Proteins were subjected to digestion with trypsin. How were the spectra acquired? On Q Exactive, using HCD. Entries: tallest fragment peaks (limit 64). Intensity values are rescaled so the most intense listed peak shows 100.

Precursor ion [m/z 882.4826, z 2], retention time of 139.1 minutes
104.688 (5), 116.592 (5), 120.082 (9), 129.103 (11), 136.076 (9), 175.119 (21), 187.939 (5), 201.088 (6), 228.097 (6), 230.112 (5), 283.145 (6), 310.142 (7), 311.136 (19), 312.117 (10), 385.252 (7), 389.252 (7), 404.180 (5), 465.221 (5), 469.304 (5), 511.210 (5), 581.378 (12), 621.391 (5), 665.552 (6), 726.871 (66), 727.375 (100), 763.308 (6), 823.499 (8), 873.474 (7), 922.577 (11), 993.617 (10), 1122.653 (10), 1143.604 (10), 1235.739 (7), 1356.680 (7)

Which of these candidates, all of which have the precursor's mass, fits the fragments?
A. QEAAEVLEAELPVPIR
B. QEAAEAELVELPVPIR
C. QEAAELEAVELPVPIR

C.

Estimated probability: 99%
Peak assignments:
175.12 → y(1)+
311.14 → b(3)-H2O+
581.38 → y(5)+
922.58 → y(8)+
312.12 → b(3)-NH3+
993.62 → y(9)+
1122.65 → y(10)+
823.50 → y(7)+
873.47 → parent-H2O++
1235.74 → y(11)+
385.25 → y(3)+
230.11 → a(2)+
511.21 → b(5)-H2O+